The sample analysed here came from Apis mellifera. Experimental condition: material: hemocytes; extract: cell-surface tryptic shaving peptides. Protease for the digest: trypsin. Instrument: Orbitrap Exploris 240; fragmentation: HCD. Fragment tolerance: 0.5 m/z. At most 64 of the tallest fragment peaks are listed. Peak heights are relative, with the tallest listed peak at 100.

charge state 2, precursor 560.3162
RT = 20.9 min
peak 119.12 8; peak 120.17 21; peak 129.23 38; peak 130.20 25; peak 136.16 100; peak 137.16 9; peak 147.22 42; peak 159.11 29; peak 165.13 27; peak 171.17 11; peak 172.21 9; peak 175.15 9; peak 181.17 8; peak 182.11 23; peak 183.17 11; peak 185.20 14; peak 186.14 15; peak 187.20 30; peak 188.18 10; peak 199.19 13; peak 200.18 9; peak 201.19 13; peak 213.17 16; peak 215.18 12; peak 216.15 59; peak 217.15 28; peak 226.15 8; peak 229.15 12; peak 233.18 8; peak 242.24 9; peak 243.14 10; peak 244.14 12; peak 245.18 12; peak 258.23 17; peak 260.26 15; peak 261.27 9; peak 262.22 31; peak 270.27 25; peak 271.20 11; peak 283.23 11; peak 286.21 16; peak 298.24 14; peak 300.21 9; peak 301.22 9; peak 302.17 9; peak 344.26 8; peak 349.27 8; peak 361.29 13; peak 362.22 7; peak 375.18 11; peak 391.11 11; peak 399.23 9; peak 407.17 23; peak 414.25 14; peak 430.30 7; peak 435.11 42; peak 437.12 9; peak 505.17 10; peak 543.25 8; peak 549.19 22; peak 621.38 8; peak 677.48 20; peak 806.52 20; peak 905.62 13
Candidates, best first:
* TNVETTLTLK	leaning, 65%
Matched peaks: y1-H2O 129.23 | y1 147.22 | b2-NH3 199.19 | b2 216.15 | y2-H2O 242.24 | y2 260.26 | b3-NH3 298.24 | y3-NH3 344.26 | y3 361.29